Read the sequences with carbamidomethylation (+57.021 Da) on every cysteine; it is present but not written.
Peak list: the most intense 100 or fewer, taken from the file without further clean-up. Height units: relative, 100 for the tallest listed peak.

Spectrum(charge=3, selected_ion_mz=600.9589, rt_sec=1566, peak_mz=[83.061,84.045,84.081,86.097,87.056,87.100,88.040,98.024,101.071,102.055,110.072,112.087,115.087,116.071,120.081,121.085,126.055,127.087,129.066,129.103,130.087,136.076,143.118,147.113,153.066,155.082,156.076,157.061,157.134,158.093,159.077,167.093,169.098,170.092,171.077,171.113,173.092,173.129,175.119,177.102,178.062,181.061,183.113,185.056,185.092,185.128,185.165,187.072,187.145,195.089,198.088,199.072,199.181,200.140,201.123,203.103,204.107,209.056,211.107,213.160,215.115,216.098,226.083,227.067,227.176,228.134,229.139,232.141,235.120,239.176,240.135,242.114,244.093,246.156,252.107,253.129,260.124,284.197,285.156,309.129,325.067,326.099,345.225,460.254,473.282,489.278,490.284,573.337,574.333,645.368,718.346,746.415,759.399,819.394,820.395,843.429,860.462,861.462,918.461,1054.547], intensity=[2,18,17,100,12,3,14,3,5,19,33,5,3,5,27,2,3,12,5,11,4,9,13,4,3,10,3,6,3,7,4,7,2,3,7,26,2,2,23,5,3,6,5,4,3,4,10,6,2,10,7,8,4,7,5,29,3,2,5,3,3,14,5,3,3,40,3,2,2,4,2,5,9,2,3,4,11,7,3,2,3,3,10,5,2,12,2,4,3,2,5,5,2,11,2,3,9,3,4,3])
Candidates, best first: {"NEDAGFIGHNTATNIAR": "99%"}
Modified residues: none; Chemical formula: C75H117N25O27; Error: -0.1 ppm; Bonds covered: 9 of 16; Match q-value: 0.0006; Precursor neutral mass: 1799.855 Da
Peak assignments:
175.12,y1
246.16,y2
473.28,y4
574.33,y5
645.37,y6
746.42,y7
860.46,y8
1054.55,y10
244.09,b2
158.09,y1-NH3
843.43,y8-NH3
226.08,b2-H2O
227.07,b2-NH3
87.06,a1
216.10,a2
309.13,internal GHN
84.05,Imm-E-H2O
86.10,Imm-L/I
88.04,Imm-D
102.06,Imm-E
110.07,Imm-H
112.09,Imm-R-NH3
120.08,Imm-F
87.10,Imm-L/I M+1
121.09,Imm-F M+1
861.46,y8 M+1

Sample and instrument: Digestion of the proteins employed trypsin. Fragmentation used: HCD.